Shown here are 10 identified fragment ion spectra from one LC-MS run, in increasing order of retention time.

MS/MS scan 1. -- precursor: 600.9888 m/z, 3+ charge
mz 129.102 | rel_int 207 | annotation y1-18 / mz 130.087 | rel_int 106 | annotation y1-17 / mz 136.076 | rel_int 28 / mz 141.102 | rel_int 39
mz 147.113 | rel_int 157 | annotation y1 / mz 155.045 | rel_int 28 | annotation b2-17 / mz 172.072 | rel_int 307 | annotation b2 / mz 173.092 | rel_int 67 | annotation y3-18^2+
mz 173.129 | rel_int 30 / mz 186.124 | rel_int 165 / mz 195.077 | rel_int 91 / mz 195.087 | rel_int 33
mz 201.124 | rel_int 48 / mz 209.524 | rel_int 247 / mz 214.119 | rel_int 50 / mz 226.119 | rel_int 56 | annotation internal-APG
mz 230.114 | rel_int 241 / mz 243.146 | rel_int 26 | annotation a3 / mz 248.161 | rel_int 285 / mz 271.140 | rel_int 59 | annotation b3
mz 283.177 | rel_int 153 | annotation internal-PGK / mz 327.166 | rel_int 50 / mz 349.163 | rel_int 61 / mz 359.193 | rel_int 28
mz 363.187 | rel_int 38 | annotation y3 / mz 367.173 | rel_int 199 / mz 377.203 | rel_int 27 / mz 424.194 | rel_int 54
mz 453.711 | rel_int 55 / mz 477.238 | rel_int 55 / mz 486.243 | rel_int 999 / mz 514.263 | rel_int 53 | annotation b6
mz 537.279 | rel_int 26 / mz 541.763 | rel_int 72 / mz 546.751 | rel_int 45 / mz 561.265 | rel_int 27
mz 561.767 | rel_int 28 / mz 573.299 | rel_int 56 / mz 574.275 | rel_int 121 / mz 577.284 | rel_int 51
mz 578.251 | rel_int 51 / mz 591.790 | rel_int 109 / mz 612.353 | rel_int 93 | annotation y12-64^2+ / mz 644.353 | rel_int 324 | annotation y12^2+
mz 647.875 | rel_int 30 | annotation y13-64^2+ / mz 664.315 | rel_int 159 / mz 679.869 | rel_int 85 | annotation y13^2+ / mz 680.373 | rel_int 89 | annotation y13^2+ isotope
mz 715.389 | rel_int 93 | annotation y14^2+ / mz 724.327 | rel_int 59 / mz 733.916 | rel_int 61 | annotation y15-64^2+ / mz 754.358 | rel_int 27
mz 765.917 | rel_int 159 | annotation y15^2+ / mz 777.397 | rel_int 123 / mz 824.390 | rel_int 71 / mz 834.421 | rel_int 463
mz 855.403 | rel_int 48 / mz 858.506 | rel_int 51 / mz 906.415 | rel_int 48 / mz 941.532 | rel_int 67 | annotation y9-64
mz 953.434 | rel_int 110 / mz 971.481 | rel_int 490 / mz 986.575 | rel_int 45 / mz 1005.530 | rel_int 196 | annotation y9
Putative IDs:
1. GNVTAAPGKPSM[Oxidation]LVVSEK (90%)
Residues the ladder does not order: G1-N2, P7-K9, P10-V15, S16-E17

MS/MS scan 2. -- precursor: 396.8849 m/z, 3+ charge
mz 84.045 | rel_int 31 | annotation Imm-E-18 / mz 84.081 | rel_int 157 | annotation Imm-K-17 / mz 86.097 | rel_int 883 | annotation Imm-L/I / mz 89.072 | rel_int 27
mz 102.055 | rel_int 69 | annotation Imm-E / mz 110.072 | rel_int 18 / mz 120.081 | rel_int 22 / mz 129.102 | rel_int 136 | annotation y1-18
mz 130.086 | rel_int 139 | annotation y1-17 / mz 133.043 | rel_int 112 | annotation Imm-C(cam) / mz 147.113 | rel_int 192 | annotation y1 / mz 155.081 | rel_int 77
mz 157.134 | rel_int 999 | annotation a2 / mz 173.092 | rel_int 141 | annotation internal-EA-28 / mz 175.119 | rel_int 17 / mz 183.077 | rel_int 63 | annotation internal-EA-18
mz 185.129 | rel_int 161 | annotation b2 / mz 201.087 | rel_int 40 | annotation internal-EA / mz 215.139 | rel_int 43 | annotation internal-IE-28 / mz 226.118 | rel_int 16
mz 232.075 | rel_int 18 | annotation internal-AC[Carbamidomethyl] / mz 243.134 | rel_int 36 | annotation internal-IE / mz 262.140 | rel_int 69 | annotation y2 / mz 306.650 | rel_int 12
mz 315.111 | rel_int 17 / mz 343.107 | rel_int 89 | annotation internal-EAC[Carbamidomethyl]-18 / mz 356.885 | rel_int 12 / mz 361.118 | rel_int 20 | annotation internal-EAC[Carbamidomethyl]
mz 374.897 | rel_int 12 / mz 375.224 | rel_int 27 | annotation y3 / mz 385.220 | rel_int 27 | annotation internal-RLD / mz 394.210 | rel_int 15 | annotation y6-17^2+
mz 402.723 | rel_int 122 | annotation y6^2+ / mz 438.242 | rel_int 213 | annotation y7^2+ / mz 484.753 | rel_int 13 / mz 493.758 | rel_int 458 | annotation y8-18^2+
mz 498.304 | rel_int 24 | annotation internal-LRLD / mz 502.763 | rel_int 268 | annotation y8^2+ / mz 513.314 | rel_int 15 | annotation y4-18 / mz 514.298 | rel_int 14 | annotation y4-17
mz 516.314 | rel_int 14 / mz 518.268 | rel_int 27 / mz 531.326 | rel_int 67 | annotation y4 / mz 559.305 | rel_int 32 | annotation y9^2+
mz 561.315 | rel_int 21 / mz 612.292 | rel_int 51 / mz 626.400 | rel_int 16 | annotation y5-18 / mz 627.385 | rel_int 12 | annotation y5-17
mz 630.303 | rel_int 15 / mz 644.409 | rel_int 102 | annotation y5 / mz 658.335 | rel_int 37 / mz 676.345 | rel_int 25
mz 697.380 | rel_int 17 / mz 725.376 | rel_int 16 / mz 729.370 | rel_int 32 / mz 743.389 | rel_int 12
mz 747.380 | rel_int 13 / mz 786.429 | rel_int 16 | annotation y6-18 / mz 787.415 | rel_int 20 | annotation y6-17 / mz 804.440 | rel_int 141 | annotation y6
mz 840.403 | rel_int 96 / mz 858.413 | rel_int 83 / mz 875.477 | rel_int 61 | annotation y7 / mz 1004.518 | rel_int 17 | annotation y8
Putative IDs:
1. AIEAC[Carbamidomethyl]LRLDK (99%)
Residues the ladder does not order: none

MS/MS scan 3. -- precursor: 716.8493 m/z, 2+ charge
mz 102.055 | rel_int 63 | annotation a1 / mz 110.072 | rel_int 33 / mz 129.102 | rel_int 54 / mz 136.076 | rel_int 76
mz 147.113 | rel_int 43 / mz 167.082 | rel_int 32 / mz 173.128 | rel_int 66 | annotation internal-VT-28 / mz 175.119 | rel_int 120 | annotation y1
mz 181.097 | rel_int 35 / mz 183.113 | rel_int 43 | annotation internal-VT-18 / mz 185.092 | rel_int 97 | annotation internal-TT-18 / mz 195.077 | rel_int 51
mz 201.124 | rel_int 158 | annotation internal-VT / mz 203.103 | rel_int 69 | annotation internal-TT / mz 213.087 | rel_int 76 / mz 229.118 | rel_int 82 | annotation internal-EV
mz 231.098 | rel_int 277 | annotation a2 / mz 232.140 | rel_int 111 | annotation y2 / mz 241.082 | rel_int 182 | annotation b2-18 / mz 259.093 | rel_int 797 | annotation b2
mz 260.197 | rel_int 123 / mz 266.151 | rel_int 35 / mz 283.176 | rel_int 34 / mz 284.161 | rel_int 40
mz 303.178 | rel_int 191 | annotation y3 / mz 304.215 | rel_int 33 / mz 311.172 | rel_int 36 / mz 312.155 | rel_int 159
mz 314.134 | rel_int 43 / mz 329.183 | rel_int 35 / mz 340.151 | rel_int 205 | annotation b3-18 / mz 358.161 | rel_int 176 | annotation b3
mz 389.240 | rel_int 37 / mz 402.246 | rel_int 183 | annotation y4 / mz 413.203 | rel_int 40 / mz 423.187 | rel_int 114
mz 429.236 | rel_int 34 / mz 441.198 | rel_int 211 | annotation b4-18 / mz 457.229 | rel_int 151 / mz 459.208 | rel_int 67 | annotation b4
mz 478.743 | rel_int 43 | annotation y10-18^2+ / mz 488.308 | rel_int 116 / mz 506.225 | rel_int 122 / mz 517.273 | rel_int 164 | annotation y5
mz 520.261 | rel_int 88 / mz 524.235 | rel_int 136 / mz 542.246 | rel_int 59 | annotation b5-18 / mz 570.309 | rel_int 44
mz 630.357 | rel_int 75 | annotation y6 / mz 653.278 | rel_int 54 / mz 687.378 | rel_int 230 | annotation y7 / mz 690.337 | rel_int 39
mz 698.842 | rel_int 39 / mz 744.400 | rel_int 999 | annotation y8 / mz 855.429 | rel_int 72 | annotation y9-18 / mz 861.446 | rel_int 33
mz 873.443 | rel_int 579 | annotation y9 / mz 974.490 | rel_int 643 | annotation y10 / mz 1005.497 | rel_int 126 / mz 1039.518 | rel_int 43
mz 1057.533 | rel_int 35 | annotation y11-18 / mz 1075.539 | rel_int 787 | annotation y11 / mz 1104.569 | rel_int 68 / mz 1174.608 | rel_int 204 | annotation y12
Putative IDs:
1. EEVTTEGGLDVAGR (99%)
Residues the ladder does not order: none
Probably mixed in: AGSIVGSGTISNVDR, charge 2, m/z 716.87; its peaks: b4 329.183, y8 861.446, y10 1005.497, y11 1104.569

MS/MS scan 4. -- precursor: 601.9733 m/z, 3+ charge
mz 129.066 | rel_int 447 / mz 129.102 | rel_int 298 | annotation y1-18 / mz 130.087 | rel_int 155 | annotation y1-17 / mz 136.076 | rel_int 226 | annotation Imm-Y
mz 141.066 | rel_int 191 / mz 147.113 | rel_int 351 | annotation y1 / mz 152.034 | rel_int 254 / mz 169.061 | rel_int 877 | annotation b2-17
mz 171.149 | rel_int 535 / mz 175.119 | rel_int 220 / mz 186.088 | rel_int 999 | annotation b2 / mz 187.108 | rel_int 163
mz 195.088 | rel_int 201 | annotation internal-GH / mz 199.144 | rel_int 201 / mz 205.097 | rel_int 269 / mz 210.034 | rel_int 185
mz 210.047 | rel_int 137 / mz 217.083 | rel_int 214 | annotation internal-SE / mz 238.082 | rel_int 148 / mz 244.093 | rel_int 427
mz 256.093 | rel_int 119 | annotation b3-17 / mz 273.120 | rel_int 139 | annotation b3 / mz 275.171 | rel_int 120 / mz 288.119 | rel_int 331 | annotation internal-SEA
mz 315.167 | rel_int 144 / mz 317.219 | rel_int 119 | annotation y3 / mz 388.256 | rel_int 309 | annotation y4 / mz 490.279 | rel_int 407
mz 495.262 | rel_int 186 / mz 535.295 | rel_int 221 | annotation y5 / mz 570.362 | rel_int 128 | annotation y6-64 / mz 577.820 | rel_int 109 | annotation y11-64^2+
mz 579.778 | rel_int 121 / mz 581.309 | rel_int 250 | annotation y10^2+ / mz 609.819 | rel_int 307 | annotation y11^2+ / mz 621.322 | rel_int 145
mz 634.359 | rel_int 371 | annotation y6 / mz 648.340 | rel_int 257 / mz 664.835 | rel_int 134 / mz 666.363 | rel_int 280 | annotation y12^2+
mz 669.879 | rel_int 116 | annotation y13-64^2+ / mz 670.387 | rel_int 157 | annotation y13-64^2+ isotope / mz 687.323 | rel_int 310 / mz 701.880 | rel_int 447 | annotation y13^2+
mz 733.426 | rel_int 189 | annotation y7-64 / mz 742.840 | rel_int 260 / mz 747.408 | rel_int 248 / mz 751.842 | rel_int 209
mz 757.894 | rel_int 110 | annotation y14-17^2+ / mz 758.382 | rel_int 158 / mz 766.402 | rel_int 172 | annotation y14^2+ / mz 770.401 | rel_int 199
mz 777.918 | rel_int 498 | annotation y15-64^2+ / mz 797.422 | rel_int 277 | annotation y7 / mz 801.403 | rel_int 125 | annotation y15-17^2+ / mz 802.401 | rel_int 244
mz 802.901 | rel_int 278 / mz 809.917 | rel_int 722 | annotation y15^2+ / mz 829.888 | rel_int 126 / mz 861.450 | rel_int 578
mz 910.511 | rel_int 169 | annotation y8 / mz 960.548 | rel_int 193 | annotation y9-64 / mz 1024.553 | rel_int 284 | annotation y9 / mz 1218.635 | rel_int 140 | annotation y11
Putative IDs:
1. GQSEAIGHNLYVM[Oxidation]AGLK (99%)
Residues the ladder does not order: G1-Q2, G15-L16
Probably mixed in: GADVNVC[Carbamidomethyl]VLEK, charge 2, m/z 602.31; its peaks: b2 129.066, b3 244.093, y5 648.340, y6 747.408, y7 861.450

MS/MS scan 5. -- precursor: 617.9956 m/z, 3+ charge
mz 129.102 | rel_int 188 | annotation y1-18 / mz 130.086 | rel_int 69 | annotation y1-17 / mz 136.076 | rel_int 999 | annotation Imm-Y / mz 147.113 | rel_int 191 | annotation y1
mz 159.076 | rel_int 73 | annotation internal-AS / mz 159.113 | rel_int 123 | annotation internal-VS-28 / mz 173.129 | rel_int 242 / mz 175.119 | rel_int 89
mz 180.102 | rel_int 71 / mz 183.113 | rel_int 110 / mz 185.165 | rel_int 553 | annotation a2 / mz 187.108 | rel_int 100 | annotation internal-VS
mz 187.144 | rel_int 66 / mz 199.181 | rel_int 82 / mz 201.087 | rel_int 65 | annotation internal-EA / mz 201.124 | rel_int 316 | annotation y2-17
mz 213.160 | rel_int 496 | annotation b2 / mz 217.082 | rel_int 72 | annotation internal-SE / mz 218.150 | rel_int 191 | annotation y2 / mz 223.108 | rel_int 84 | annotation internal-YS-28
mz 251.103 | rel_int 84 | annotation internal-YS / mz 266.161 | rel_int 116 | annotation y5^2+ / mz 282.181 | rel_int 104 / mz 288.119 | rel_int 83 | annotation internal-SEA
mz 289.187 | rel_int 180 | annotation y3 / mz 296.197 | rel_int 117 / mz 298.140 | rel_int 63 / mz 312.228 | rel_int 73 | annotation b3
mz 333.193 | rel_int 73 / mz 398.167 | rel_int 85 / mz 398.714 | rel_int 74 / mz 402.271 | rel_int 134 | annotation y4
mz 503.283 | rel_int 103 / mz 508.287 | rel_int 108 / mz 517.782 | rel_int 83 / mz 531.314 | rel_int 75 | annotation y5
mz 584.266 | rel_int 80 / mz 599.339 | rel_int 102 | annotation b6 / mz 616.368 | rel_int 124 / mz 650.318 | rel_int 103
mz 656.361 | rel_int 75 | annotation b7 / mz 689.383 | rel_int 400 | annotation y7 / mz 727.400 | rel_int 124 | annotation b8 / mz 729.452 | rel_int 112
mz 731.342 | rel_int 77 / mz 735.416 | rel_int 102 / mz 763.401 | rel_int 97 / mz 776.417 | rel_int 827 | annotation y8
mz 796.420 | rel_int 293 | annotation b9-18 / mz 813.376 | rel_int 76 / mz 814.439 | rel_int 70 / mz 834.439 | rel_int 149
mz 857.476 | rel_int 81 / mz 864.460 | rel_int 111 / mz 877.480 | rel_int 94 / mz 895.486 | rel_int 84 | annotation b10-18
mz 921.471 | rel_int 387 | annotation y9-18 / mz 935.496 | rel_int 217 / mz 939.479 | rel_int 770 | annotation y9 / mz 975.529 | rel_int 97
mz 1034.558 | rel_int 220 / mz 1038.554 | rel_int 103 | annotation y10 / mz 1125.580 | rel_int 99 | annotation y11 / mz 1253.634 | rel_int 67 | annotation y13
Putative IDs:
1. IVVSEAGASVYSASELAAK (99%)
Residues the ladder does not order: I1-V2, S4-A6, A13-S14

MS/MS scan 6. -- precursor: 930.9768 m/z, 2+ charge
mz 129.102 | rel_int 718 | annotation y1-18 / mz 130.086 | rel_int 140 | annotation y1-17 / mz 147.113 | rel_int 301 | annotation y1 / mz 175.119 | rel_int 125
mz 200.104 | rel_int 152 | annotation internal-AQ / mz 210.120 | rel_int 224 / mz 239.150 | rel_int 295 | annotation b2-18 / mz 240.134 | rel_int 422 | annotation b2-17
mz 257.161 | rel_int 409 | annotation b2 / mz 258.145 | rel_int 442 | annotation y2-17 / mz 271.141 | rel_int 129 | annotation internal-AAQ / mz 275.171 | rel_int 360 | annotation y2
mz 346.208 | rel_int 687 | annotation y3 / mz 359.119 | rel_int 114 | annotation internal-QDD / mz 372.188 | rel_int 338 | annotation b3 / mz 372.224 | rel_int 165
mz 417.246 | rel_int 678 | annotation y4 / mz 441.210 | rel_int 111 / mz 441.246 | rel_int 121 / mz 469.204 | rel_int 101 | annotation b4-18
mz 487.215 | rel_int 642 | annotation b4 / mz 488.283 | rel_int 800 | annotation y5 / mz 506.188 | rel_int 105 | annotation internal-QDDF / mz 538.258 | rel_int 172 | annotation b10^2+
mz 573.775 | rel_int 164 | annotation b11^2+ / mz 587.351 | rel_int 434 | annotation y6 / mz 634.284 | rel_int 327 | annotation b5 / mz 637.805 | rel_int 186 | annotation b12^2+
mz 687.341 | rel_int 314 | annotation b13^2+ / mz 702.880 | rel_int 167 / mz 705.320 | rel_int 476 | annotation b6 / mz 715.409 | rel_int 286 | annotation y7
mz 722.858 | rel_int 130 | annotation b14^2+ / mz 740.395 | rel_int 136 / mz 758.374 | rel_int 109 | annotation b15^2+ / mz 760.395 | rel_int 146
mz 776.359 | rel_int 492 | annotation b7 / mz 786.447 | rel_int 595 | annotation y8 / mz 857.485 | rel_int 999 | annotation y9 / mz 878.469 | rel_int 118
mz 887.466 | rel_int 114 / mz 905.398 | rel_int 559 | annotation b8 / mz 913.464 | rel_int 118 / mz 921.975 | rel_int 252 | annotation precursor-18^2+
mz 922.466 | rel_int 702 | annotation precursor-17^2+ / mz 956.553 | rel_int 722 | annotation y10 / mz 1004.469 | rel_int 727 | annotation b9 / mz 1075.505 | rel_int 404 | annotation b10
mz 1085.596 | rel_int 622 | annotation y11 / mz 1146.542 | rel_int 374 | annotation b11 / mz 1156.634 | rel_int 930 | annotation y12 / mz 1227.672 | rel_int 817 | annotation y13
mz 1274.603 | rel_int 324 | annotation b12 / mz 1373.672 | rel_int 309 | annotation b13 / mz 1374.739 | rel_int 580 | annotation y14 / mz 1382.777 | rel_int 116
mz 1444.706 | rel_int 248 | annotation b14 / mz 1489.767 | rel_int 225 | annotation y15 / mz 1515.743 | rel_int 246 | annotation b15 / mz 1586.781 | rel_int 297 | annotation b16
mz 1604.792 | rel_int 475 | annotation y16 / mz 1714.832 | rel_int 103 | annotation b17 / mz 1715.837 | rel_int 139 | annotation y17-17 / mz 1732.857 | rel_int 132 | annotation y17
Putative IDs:
1. KQDDFAAEVAAQVAAAQK (99%)
Residues the ladder does not order: none

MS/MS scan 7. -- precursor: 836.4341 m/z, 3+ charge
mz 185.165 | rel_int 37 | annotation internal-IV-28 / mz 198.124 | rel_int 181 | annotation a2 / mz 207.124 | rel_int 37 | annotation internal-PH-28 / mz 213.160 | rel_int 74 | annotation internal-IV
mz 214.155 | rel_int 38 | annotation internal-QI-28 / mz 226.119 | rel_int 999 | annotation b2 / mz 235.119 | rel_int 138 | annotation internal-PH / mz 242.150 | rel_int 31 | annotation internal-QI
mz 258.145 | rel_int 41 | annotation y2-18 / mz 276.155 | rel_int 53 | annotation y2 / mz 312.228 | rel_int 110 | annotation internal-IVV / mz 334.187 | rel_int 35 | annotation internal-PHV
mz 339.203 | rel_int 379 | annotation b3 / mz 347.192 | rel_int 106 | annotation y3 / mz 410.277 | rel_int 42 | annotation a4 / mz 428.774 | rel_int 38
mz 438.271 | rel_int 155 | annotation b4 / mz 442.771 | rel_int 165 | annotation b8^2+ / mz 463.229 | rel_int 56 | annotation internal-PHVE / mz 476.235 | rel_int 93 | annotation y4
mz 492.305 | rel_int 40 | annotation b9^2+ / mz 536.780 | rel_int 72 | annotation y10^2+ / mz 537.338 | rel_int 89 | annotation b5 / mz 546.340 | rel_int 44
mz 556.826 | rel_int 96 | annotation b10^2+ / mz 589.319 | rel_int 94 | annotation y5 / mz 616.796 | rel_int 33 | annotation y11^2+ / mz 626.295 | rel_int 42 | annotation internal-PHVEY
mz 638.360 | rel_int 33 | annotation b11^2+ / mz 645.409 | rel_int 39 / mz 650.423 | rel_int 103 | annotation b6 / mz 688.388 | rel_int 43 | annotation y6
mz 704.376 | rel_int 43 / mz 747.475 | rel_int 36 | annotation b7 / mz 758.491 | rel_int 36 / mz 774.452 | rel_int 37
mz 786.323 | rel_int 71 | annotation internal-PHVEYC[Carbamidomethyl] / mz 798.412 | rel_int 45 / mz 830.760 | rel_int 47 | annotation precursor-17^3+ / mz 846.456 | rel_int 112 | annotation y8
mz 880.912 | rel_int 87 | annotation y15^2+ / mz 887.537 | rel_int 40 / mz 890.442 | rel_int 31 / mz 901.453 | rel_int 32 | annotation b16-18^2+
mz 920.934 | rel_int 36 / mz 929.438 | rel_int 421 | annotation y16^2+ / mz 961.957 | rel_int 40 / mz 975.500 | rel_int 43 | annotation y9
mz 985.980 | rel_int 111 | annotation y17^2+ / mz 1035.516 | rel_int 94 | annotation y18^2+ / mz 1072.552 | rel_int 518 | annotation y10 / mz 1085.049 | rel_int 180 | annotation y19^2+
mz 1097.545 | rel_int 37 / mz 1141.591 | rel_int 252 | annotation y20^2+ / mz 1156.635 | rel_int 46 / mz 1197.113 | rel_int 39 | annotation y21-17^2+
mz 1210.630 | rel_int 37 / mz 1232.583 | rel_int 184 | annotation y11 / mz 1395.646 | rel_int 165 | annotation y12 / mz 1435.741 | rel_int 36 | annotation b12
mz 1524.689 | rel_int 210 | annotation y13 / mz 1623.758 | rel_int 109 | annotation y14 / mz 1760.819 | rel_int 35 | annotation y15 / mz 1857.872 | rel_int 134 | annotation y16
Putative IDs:
1. PQIVVLPHVEYC[Carbamidomethyl]PEGTVIEAEK (99%)
Residues the ladder does not order: P1-Q2, G15-T16, E21-K22

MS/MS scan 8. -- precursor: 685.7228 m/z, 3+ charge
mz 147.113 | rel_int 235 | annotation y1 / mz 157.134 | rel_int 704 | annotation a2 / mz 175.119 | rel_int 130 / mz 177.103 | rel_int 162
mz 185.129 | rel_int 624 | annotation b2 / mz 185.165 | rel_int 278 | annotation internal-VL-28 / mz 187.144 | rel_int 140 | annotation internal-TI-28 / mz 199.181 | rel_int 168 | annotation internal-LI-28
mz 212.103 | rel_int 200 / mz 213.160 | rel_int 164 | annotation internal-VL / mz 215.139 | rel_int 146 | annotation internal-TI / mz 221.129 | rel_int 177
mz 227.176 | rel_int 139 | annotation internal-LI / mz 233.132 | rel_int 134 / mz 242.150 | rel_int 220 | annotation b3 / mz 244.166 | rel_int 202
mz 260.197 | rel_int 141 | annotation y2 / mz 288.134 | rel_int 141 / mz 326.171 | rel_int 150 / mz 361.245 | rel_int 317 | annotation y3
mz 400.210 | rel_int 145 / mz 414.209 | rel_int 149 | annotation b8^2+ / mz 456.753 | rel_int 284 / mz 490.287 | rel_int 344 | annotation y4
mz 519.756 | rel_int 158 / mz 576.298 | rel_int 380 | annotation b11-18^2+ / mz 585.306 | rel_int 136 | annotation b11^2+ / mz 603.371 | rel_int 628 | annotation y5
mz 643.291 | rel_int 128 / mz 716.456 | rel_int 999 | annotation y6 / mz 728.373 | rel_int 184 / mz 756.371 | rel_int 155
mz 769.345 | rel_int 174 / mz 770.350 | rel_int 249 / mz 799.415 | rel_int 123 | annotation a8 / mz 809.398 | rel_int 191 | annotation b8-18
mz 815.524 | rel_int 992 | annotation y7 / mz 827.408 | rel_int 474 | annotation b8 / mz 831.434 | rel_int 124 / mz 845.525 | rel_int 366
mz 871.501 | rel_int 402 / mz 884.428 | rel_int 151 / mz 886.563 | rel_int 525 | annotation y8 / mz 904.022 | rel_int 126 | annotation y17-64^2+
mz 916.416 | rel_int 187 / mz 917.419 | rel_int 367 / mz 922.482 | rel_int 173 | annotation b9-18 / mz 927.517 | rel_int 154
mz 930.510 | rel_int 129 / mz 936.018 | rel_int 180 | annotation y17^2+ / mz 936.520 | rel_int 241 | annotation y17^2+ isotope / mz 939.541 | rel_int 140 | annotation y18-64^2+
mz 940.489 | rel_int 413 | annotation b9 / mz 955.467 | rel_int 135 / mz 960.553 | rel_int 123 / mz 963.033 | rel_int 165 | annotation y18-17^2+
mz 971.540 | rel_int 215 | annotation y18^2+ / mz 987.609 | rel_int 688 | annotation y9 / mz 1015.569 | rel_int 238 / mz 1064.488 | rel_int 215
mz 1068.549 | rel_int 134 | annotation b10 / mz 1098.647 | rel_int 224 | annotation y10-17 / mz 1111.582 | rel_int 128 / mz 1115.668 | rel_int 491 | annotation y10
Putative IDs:
1. IAGSLHM[Oxidation]TIQTAVLIETLK (99%)
Residues the ladder does not order: S4-T8

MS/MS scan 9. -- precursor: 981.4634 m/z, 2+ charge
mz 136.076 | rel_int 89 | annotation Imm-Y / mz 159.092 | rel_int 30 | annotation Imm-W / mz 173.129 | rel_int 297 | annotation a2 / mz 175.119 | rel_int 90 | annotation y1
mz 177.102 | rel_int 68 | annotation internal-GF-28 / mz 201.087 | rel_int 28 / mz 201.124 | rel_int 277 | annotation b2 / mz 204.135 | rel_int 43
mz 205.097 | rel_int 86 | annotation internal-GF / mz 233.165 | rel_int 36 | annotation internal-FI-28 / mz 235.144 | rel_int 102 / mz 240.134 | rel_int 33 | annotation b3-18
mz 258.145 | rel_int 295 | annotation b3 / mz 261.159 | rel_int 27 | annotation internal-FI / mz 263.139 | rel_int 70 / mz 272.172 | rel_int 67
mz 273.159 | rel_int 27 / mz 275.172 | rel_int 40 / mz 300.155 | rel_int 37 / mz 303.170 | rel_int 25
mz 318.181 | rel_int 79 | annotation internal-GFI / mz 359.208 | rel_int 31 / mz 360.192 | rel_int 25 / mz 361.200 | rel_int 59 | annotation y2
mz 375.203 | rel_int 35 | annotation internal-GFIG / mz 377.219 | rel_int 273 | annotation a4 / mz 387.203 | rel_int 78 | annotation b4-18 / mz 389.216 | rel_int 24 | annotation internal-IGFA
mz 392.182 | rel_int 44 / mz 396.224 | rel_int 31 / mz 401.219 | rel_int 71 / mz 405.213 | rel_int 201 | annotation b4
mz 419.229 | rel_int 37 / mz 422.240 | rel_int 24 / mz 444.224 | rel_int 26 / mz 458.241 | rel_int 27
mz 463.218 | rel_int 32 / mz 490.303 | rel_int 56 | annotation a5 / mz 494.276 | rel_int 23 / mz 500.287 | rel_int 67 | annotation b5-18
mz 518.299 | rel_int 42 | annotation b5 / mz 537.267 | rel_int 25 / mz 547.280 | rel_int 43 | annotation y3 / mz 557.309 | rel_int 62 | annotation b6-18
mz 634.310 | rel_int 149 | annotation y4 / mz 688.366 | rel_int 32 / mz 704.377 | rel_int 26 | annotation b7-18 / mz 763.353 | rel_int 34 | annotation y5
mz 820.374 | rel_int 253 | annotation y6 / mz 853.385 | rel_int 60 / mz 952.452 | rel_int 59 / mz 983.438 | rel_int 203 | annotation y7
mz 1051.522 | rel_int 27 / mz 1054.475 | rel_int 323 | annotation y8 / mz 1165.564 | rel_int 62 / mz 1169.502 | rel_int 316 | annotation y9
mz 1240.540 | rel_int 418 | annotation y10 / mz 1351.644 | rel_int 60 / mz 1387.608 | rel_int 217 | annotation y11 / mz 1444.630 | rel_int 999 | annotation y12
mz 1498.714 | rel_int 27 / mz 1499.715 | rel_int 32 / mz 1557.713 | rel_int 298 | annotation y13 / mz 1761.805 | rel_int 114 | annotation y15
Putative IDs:
1. TVGFIGFADAYGESWWR (99%)
Residues the ladder does not order: T1-V2

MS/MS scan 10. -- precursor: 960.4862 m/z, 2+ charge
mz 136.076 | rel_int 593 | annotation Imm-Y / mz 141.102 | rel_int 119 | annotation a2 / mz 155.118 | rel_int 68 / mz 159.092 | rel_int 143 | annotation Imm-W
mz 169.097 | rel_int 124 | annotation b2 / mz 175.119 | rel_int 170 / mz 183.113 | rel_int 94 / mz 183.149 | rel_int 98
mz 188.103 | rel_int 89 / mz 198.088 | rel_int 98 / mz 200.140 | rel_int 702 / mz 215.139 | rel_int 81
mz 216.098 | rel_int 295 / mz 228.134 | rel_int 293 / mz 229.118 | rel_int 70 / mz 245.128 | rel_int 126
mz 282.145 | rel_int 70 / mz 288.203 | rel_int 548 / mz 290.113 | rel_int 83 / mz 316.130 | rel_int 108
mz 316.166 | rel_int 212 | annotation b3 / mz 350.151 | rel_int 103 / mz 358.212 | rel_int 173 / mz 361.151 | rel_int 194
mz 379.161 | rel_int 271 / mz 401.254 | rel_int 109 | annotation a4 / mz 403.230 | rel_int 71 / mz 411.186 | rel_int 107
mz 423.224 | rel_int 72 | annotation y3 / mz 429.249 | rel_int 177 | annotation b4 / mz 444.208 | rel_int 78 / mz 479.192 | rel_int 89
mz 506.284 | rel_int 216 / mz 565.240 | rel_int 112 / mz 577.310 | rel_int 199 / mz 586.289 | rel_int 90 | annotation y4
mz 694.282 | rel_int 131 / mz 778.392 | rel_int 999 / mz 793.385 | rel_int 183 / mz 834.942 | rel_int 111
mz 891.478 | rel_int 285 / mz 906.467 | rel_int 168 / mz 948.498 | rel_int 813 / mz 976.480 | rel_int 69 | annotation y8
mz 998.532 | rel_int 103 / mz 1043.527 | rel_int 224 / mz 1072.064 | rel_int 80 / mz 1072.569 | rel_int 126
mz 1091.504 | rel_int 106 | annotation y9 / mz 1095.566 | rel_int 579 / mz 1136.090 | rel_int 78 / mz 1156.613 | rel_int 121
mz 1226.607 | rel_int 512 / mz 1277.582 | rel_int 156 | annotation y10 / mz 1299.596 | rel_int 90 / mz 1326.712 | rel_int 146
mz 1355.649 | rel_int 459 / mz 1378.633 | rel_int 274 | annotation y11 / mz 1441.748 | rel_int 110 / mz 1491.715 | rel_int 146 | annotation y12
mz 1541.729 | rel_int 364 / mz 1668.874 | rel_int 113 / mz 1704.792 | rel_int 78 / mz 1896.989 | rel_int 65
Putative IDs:
1. APFLLTWDAFTAYFEK (99%)
Residues the ladder does not order: A1-P2, A9-A12, F14-K16
Probably mixed in: NTYWEMFGLPMFDLR, charge 2, m/z 960.45; its peaks: y1 175.119, b2 216.098, y2 288.203, b3 379.161, y3 403.230, b4 565.240, b5 694.282, y6 778.392, y7 891.478, y8 948.498, y9 1095.566, y10 1226.607, y11 1355.649, y12 1541.729, y13 1704.792

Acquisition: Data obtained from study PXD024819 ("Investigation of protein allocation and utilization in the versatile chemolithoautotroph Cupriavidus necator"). The sample derives from Cupriavidus necator H16. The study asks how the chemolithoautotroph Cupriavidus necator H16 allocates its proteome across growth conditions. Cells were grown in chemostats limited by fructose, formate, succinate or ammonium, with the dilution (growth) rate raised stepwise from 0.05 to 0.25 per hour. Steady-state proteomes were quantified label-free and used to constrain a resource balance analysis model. Experimental condition: strain: H16 (DSM 428); genome: GCA_000009285.2; material: whole cells; setting: chemostat steady state; medium: minimal medium, ammonium limitation (fructose carbon source); dilution rate: 0.25 per hour. The digestion used trypsin. MS2 spectra: HCD, acquired on Q Exactive HF.